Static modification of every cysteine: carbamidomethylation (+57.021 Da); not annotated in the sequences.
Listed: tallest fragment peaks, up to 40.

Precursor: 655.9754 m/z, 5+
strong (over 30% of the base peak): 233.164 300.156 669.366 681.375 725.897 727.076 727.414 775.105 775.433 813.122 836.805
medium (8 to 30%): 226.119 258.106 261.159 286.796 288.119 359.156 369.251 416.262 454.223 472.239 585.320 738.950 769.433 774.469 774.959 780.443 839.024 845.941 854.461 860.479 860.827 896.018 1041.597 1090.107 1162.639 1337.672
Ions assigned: 738.950 -> y13^2+, 774.469 -> y14^2+, 896.018 -> y16^2+, 1041.597 -> y18^2+, 1090.107 -> y19^2+, 727.076 -> y19^3+, 775.105 -> y21^3+, 288.119 -> b3, 359.156 -> b4, 472.239 -> b5, 585.320 -> b6, 769.433 -> b8, 454.223 -> b5-H2O, 258.106 -> ADA internal, 300.156 -> DAI internal, 727.414 -> y19^3+ 13C, 775.433 -> y21^3+ 13C
Leading candidate: TADAILLAAIGSPQYDKAPVRPEQGLLAIRK 0.90
Chemical formula: C147H247N41O43; Mass error: +0.1 ppm; Share of listed intensity explained: 44%; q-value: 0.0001; Neutral mass: 3274.841 Da

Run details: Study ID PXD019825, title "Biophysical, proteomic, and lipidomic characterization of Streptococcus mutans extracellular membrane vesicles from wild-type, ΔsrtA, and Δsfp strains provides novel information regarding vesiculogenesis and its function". Sample species: Streptococcus mutans serotype C. Protease: trypsin. Measured on Q Exactive HF.